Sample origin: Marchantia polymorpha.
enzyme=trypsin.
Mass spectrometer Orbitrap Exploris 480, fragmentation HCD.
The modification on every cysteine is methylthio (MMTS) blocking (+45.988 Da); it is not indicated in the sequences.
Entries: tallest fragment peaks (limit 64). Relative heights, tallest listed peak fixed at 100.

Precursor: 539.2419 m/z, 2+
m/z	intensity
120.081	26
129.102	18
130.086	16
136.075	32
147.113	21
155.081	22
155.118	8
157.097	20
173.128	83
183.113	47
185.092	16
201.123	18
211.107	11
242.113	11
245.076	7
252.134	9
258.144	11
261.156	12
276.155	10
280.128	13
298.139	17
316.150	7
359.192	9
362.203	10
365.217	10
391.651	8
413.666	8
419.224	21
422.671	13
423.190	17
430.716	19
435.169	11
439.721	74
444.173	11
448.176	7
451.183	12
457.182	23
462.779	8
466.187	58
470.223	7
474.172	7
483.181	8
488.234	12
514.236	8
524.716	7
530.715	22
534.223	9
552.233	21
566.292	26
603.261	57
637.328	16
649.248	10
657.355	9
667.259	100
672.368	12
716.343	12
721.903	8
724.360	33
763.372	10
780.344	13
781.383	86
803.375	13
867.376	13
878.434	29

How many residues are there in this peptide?
Its length is 9 residues.

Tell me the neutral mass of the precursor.
1076.469 Da = 2 × (m/z − 1.00728).

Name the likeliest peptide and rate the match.
(-17.03)-QVSLDEM(+15.99)EK (confidence 0.99)

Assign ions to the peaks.
129.102 (y1-H2O+) | 130.086 (y1-NH3+) | 147.113 (y1+) | 183.113 (a2+) | 211.107 (b2+) | 258.144 (y2-H2O+) | 276.155 (y2+) | 280.128 (b3-H2O+) | 298.139 (b3+) | 316.150 (internal SLD) | 359.192 (y3-CH4SO+) | 423.190 (y3+) | 488.234 (y4-CH4SO+) | 534.223 (y4-H2O+) | 552.233 (y4+) | 603.261 (y5-CH4SO+) | 649.248 (y5-H2O+) | 667.259 (y5+) | 716.343 (y6-CH4SO+) | 780.344 (y6+) | 803.375 (y7-CH4SO+) | 867.376 (y7+)

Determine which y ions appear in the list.
y1, y2, y3, y4, y5, y6 and y7.

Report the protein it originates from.
RRM domain-containing protein (AXG93_412s1230, A0A176VMV3), residues 625 to 633 (shared; other genes: 1).

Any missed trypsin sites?
No, none.

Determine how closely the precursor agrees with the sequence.
Since the calculated m/z is 539.2421, the error works out to -0.3 ppm.